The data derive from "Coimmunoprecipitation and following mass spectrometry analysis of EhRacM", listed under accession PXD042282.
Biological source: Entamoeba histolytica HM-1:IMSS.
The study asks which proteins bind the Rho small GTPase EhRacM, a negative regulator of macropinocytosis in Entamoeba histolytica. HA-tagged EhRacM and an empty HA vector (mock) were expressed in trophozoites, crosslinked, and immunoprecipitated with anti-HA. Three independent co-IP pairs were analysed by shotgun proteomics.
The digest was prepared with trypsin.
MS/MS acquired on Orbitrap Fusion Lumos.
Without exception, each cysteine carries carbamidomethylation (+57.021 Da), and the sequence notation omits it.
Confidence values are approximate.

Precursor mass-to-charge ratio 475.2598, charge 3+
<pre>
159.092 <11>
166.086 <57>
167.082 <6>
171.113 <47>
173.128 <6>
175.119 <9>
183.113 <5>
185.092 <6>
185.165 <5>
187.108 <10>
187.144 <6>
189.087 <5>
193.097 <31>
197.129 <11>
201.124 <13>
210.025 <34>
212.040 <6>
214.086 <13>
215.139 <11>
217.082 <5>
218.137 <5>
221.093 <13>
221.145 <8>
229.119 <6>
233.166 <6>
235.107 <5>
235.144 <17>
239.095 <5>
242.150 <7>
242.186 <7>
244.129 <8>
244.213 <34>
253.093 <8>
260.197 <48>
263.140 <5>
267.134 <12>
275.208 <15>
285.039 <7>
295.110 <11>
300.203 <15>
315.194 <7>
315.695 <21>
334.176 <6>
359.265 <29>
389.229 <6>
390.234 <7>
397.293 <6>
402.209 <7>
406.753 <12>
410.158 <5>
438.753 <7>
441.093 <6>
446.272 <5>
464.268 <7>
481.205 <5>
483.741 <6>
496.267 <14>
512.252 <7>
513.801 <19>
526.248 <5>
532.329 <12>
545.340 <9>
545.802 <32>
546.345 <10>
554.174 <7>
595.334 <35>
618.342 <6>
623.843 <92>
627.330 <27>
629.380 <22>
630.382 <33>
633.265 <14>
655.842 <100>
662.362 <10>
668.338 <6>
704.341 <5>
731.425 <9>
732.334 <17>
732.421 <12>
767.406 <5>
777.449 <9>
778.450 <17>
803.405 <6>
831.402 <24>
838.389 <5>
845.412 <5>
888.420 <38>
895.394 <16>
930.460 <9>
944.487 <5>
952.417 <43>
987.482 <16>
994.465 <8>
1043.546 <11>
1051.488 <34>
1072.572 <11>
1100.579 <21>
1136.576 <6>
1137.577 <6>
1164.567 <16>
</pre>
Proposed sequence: LGYVDRVM[+15.9949]DVLK
Match confidence: near certain, 99%
Formula: C63H106N16O19S
Calculated mass: 1422.7541 Da
Precursor error: +2.4 ppm
Intensity explained: 36%
Backbone bonds with an ion: 7 of 11
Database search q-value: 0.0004
Precursor neutral mass: 1422.758 Da
Annotated peaks:
* 171.113 = b2
* 242.186 = y2-H2O
* 260.197 = y2
* 334.176 = b3
* 359.265 = y3
* 406.753 = y7-CH4SO^2+
* 438.753 = y7^2+
* 464.268 = y8-CH4SO^2+
* 496.267 = y8^2+
* 513.801 = y9-CH4SO^2+
* 545.802 = y9^2+
* 595.334 = y10-CH4SO^2+
* 623.843 = y11-CH4SO^2+
* 627.330 = y10^2+
* 655.842 = y11^2+
* 1072.572 = y9-H2O
* 1100.579 = b10-CH4SO
* 1136.576 = a10
* 1137.577 = a10 M+1
* 1164.567 = b10